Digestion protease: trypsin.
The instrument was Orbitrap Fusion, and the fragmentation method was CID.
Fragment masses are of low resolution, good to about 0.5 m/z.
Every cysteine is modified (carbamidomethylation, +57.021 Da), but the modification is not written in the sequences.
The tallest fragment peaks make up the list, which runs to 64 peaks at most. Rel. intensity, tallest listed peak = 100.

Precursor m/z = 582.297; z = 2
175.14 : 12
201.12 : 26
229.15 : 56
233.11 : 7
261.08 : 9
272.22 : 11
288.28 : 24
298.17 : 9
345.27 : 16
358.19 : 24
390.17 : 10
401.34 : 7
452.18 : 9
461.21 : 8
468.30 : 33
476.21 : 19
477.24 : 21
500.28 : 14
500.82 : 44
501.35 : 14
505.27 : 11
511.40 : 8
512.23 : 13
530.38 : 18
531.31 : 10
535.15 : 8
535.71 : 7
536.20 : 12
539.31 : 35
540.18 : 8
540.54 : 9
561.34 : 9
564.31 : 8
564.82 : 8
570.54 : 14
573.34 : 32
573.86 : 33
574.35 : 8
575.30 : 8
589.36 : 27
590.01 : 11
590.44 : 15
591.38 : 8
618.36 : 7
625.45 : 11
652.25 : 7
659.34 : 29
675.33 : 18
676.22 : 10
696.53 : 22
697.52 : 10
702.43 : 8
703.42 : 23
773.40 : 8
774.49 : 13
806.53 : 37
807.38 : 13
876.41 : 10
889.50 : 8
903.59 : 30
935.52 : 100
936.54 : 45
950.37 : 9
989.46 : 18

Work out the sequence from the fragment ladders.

Charge 2+ and m/z 582.297 put the neutral mass of the precursor at 1162.579 Da.

From a start of water plus a proton (19.018), the y ions read from the C-terminal end:
y1 175.14: +156.12 = R
y2 288.28: +113.14 = L/I
y3 401.34: +113.06 = L/I
y4 530.38: +129.04 = E
y5 659.34: +128.96 = E
y6 806.53: +147.19 = F
y7 935.52: +128.99 = E
Delta mass, final y ion to intact peptide (MH+): 228.07 = maybe D + L/I, or E + V, or M + P, or N + N; order not shown

b series, N-terminal residue first, counted from a proton (1.007):
b2 229.15: +228.14 = maybe D + L/I, or E + V, or M + P, or N + N; order not shown
b3 358.19: +129.04 = E
b4 505.27: +147.08 = F
b ion 876.41: +371.14 = a gap that this step does not resolve
b ion 989.46: +113.05 = L/I
Last b -> MH+ - H2O (whole peptide): 156.12 = R

What the steps support is [228.14 Da]EFEELLR; they leave the rest open. Each L may be isoleucine.

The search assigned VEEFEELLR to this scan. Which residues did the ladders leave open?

Gap 228.14 -> VE (228.111)
Total: 1162.587 Da calculated, 1162.579 Da from the precursor.

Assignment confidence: confident
Matched peaks:
175.14,y_1
201.12,a_2
229.15,b_2
288.28,y_2
358.19,b_3
401.34,y_3
468.30,y_7 2+
477.24,a_4
505.27,b_4
530.38,y_4
573.34,precursor-H2O 2+
659.34,y_5
806.53,y_6
807.38,y_6 iso1
876.41,b_7
935.52,y_7
936.54,y_7 iso1
989.46,b_8